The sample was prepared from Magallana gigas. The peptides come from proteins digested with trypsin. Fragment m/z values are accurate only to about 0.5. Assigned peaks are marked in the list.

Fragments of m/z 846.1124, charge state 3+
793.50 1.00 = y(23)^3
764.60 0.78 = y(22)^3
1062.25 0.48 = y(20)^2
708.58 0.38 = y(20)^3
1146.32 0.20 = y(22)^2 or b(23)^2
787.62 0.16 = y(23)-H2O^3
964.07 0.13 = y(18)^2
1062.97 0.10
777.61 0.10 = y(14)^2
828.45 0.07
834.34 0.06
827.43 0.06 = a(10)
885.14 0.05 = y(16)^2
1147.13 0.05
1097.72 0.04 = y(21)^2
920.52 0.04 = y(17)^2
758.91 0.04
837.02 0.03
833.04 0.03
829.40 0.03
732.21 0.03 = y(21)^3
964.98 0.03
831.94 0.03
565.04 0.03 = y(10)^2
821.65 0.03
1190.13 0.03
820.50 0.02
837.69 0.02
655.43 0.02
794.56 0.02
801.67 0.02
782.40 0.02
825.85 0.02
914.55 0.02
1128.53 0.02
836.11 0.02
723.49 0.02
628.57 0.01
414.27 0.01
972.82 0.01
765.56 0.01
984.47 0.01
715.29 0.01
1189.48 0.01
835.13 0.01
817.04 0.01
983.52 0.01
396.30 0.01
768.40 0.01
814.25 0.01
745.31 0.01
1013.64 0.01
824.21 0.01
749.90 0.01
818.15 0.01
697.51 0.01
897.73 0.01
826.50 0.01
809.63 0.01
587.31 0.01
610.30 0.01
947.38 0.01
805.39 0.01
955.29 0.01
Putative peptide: SASPAPVSASQPSIKPQTPTQETVK
Match confidence: very strong
Other contenders: -
Modifications: none
Error: -1.1 ppm
Explained intensity: 77%
Backbone bonds with an ion: 9 of 24
Residues the ladder does not order: S1-A2, P6-V7, S10-Q11, P12-K15, P16-K25